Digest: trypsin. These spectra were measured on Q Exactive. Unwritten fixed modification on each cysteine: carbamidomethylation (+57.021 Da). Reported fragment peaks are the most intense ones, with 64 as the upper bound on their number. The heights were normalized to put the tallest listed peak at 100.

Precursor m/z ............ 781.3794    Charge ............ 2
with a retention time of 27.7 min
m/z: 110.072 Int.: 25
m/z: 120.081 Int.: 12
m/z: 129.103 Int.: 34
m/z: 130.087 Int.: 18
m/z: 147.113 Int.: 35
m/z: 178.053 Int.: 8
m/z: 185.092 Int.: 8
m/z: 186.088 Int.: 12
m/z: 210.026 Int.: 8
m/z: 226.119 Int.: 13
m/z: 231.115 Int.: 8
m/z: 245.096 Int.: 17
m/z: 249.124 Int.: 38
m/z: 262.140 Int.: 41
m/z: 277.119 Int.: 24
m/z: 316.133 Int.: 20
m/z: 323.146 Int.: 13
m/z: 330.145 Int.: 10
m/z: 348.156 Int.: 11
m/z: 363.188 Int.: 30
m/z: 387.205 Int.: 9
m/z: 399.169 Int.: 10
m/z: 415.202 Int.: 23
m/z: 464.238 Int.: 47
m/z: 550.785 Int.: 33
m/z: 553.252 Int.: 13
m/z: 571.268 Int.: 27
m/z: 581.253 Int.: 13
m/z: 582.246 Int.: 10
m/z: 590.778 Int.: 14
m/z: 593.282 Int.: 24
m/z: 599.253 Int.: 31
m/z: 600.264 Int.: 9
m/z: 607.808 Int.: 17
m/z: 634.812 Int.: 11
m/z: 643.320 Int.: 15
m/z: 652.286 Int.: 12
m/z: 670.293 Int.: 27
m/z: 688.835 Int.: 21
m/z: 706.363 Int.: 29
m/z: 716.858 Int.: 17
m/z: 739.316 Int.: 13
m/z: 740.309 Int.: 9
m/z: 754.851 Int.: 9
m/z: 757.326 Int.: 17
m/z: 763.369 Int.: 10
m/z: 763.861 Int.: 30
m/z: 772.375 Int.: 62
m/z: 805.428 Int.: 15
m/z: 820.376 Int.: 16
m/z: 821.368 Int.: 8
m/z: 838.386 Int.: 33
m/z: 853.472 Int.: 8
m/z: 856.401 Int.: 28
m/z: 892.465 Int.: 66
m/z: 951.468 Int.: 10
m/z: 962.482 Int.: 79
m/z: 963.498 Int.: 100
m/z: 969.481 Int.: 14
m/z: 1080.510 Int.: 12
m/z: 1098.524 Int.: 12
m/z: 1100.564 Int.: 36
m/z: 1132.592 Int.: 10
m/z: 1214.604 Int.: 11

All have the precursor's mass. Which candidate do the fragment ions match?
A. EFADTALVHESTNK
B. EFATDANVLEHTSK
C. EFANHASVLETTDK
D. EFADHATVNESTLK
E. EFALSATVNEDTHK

C, i.e. EFANHASVLETTDK.

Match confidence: very strong
Fragment assignments: y1 = 147.113 | y2 = 262.140 | y3 = 363.188 | y4 = 464.238 | y5 = 593.282 | y6 = 706.363 | y7 = 805.428 | y8 = 892.465 | y9 = 963.498 | y10 = 1100.564 | y10 2+ = 550.785 | y11 = 1214.604 | y11 2+ = 607.808 | y12 2+ = 643.320 | y13 2+ = 716.858 | b2 = 277.119 | b3 = 348.156 | b5 = 599.253 | b6 = 670.293 | b7 = 757.326 | b8 = 856.401 | b9 = 969.481 | b10 = 1098.524 | y1-H2O = 129.103 | y1-NH3 = 130.087 | y12-NH3 2+ = 634.812 | b3-H2O = 330.145 | b5-H2O = 581.253 | b6-H2O = 652.286 | b7-H2O = 739.316 | b8-H2O = 838.386 | b9-H2O = 951.468 | b10-H2O = 1080.510 | a2 = 249.124 | parent-H2O 2+ = 772.375 | int AN = 186.088 | int ANH = 323.146 | immonium H = 110.072 | immonium F = 120.081